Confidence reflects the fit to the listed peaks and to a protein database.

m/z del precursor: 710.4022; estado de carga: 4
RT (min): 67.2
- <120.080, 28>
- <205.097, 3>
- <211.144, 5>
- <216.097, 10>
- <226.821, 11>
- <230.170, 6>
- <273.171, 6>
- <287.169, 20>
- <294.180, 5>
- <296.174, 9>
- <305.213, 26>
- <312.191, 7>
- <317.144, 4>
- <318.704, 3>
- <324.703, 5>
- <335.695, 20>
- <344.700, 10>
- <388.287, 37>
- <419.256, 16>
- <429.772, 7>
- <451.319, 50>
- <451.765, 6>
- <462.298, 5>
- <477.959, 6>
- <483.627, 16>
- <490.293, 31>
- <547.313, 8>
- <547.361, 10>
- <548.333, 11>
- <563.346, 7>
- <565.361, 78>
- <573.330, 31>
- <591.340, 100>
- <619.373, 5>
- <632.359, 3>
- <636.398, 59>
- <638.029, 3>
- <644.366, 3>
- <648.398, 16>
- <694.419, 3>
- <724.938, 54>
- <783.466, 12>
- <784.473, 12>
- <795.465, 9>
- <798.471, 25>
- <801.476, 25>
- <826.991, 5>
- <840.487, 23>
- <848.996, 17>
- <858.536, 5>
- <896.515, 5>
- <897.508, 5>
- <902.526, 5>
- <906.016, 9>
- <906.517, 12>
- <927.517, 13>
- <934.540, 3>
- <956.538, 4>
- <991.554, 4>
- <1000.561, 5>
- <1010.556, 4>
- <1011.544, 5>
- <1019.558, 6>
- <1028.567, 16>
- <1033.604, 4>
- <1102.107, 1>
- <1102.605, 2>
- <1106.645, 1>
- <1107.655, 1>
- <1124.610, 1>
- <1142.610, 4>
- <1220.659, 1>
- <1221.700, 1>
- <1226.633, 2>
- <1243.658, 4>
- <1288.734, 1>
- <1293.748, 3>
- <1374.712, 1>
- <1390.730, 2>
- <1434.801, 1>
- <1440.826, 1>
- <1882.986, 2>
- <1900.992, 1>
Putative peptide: (+304.21)-NATPITNK(+304.21)FTNTSGFANK(+304.21) (99%)
Modifications: a TMTpro tag on the N-terminus, a TMTpro tag on K8 and a TMTpro tag on K18
Elemental formula: C108[13C]21H207N27[15N]6O37
Error: -2.1 ppm
Intensity explained: 76%
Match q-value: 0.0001
Observed mass: 2837.580 Da
Stretches of unproven order: P4-I5, N7-K8
Peak labels: 451.319 -> y1; 565.361 -> y2; 636.398 -> y3; 318.704 -> y3++; 783.466 -> y4; 840.487 -> y5; 927.517 -> y6; 1028.567 -> y7; 1142.610 -> y8; 1243.658 -> y9; 1390.730 -> y10; 1019.558 -> y13++; 419.256 -> b1; 490.293 -> b2; 591.340 -> b3; 801.476 -> b5; 902.526 -> b6; 724.938 -> b8++; 798.471 -> b9++; 848.996 -> b10++; 906.016 -> b11++; 956.538 -> b12++; 1102.107 -> b15++; 548.333 -> y2-NH3; 619.373 -> y3-NH3; 1010.556 -> y7-H2O; 1011.544 -> y7-NH3; 1226.633 -> y9-NH3; 573.330 -> b3-H2O; 897.508 -> b11-NH3++; 462.298 -> a2; 563.346 -> a3; 205.097 -> internal GF; 211.144 -> internal PI; 216.097 -> internal TN; 294.180 -> internal TPI-H2O; 312.191 -> internal TPI; 317.144 -> internal TNT; 648.398 -> internal TNK(+304.21); 694.419 -> internal NK(+304.21)F; 795.465 -> internal TNK(+304.21)F; 858.536 -> internal PITNK(+304.21); 120.080 -> immonium F; 305.213 -> intact tag; 906.517 -> b11++ M+1; 1102.605 -> b15++ M+1

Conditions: Digested with trypsin. The spectra were recorded on Orbitrap Fusion Lumos.